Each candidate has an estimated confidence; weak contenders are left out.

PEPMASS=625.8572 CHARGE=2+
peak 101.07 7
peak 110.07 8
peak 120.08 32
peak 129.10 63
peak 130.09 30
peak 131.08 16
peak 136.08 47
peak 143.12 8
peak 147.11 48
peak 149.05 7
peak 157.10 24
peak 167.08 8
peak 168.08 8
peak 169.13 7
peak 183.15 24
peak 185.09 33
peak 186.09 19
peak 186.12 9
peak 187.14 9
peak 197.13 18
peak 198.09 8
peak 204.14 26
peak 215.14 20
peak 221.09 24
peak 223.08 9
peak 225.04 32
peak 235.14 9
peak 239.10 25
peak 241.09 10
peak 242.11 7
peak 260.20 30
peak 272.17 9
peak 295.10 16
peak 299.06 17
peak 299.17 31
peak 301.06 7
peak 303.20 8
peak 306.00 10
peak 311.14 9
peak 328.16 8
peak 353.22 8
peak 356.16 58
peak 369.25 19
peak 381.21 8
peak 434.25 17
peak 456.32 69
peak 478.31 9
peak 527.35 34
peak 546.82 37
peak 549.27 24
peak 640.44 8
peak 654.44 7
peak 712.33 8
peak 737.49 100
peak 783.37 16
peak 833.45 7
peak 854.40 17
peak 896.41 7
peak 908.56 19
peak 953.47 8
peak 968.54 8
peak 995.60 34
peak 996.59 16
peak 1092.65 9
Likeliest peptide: GTPSGNPIAPVIK, confident
Modified residues: none
Monoisotopic mass: 1249.7030 Da
Backbone bonds with an ion: 9 of 12
Observed mass: 1249.700 Da
Labelled peaks: 147.11 is y1 +K | 260.20 is y2 +I | 456.32 is y4 +PV | 527.35 is y5 +A | 640.44 is y6 +I | 737.49 is y7 +P | 369.25 is y7 2+ | 908.56 is y9 +GN | 995.60 is y10 +S | 1092.65 is y11 +P | 546.82 is y11 2+ | 129.10 is y1-H2O | 130.09 is y1-NH3 | 131.08 is a2 | 242.11 is internal PSG | 356.16 is internal PSGN | 478.31 is internal PIAPV

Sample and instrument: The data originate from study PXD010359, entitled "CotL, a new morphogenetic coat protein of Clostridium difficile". Sample organism: Clostridioides difficile 630. Sample conditions: strain: 630; material: spores; extract: total spore proteins, urea 8 M. Proteolytic enzyme: trypsin. How were the spectra acquired? On Q Exactive HF, using HCD.